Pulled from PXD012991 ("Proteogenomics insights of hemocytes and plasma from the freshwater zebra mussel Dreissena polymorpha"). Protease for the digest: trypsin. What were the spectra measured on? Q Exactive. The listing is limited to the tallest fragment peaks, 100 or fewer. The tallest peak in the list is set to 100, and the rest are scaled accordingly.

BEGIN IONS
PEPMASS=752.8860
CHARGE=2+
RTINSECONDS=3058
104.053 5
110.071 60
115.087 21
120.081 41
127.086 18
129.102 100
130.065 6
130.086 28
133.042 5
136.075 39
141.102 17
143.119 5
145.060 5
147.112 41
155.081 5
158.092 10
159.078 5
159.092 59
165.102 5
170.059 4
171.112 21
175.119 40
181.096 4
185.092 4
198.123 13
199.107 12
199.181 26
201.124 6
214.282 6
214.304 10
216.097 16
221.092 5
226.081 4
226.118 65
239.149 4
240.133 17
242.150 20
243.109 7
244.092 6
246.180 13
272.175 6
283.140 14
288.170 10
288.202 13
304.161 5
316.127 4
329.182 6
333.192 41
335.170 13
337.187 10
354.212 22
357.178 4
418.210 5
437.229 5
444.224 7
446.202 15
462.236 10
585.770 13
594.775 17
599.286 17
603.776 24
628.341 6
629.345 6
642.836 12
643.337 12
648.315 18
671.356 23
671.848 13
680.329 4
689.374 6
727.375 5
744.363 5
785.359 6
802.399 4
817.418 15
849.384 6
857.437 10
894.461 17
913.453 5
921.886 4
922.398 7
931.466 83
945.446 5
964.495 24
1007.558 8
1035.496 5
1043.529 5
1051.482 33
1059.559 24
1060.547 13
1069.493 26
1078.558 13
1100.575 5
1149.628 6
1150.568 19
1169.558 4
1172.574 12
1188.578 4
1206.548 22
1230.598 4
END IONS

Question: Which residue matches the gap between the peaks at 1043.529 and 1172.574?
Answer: A difference of 129.045 is observed; it matches glutamate (E), residue mass 129.043.

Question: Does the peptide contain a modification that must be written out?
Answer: No reportable modification.

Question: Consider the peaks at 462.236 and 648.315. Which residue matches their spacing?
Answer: Between the peaks lies a gap of 186.079, matching tryptophan (W), for which the residue mass is 186.079.

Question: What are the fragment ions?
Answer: 147.112 = y1 +K | 333.192 = y2 +W | 462.236 = y3 +E | 648.315 = y4 +W | 931.466 = y7 +PSV | 1059.559 = y8 +K | 642.836 = y10++ +PQ | 221.092 = b2 +YG | 446.202 = b4 +PQ | 671.356 = b6 +KP | 857.437 = b8 +SV | 1043.529 = b9 +W | 1172.574 = b10 +E | 129.102 = y1-H2O | 130.086 = y1-NH3 | 444.224 = y3-H2O | 913.453 = y7-H2O | 418.210 = a4 | 744.363 = precursor-NH3++ | 283.140 = int. GPQ | 354.212 = int. PQK | 785.359 = int. PSVWEW | 136.075 = Imm-Y | 159.092 = Imm-W | 643.337 = y10++ isotope

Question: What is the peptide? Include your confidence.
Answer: YGPQKPSVWEWK
Estimated probability: 0.99